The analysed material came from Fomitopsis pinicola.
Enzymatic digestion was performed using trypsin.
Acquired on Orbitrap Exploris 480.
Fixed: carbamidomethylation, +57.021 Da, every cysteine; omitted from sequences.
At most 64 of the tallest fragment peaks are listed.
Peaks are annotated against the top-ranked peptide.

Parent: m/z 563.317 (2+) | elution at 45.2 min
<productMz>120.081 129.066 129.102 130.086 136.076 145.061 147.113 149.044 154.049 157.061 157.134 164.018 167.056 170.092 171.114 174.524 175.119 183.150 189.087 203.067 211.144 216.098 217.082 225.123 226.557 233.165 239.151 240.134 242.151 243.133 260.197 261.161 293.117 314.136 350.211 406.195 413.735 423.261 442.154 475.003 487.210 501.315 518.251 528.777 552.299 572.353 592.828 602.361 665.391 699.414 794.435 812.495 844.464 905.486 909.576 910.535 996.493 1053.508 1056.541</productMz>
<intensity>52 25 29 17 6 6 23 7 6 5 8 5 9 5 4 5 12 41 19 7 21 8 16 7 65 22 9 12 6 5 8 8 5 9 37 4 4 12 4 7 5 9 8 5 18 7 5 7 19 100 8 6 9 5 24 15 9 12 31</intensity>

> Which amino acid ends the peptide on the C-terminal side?
That is arginine (R).

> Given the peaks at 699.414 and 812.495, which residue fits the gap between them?
The gap is 113.081, which matches leucine or isoleucine (L/I), residue mass 113.084.

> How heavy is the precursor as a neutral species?
With 1.00728 as the proton mass, (m/z − 1.00728) × 2 = 1124.619 Da.

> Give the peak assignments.
175.119 y1 +R, 501.315 y5, 602.361 y6 +T, 699.414 y7 +P, 350.211 y7++, 812.495 y8 +L, 217.082 b2 +SE, 314.136 b3 +P, 189.087 a2

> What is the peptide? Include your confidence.
SEPLPTGGVLR
Conf.: very strong
Looks chimeric with: AGSDELEYLK [z=2] - 129.066 b2, 147.113 y1, 216.098 b3, 260.197 y2, 423.261 y3, 552.299 y4, 665.391 y5, 794.435 y6, 996.493 y8, 1053.508 y9